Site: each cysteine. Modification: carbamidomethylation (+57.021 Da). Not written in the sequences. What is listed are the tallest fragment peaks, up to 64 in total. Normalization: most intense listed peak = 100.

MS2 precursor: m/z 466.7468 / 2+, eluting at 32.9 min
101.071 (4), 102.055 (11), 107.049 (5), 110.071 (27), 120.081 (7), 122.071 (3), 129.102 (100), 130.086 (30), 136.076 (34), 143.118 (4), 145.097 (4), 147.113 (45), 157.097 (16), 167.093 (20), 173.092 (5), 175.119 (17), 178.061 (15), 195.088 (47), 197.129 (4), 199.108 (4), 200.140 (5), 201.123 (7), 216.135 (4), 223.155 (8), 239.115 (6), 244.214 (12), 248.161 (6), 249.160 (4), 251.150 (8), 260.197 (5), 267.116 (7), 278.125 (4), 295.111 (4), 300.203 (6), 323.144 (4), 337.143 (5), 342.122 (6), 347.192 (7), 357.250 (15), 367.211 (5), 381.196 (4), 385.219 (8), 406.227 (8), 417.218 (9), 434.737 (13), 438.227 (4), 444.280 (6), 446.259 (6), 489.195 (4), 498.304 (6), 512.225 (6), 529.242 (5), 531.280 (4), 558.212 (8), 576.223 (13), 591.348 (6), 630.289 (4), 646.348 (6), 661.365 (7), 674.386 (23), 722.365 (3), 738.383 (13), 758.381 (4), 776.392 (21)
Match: GVDYLHTK
Assignment confidence: 0.99
Could also be: none close
Calculated mass: 931.4763 Da | Mass error: +2.9 ppm | Explained intensity: 47% | Bond coverage: 6 of 7 | Protein match: HEAT repeat domain containing protein (EHI_069480, C4LWN6) | Residues: 134-141 | Protein's organism: Entamoeba histolytica
Fragment ions:
129.102	a2+
147.113	y1+
136.076	imm Y
130.086	y1-NH3+
110.071	imm H
776.392	y6+
157.097	b2+
223.155	internal LH-CO
385.219	y3+
251.150	internal LH
661.365	y5+
498.304	y4+
248.161	y2+
239.115	internal HT
529.242	internal DYLH
367.211	y3-H2O+
758.381	y6-H2O+
Apparently also in the isolation window: GHM[Oxidation]FSPLK (2+, m/z 466.74): b2+ 195.088, y2+ 260.197, b3+ 342.122, y3+ 357.250, y4+ 444.280, b4+ 489.195, b5+ 576.223, y5+ 591.348, y6+ 738.383

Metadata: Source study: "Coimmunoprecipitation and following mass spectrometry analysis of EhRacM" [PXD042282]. The biological material was derived from Entamoeba histolytica HM-1:IMSS. Digestion of the proteins employed trypsin. Mass spectrometer used: Orbitrap Fusion Lumos.